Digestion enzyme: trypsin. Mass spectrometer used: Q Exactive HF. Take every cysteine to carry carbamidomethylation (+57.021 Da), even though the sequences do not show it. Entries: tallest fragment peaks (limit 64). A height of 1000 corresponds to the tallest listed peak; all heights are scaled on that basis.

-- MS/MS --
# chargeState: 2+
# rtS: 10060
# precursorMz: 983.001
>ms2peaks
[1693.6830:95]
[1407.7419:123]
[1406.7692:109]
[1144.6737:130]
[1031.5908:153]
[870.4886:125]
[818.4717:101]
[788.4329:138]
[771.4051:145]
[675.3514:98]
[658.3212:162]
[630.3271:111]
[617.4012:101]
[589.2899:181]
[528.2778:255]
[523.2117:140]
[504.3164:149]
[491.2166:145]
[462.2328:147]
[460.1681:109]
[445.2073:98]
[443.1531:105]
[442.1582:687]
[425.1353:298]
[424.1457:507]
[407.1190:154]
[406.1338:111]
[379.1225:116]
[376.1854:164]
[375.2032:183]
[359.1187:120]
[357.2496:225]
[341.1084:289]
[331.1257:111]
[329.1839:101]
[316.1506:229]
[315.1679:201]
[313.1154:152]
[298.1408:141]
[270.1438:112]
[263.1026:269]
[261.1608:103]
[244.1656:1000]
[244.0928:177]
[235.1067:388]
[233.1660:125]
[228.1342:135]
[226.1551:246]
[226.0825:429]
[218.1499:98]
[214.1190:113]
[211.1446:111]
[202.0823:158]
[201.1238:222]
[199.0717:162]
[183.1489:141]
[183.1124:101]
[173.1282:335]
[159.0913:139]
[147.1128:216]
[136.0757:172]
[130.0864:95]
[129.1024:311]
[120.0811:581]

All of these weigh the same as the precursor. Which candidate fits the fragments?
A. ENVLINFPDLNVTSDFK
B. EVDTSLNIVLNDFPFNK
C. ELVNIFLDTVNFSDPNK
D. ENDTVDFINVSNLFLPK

ENDTVDFINVSNLFLPK (D).

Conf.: almost certain, 99%
Fragment ions:
immonium F: 120.0811
y1-H2O: 129.1024
y1-NH3: 130.0864
y1: 147.1128
b2-H2O: 226.0825
y2-H2O: 226.1551
b2: 244.0928
y2: 244.1656
DTV-H2O internal: 298.1408
SNL internal: 315.1679
DTV internal: 316.1506
a3: 331.1257
b3-H2O: 341.1084
y3: 357.2496
b3: 359.1187
FIN internal: 375.2032
DFI internal: 376.1854
b4-H2O: 442.1582
b4: 460.1681
SNLF internal: 462.2328
y4: 504.3164
y5: 617.4012
y7: 818.4717
y9: 1031.5908
y10: 1144.6737
y12: 1406.7692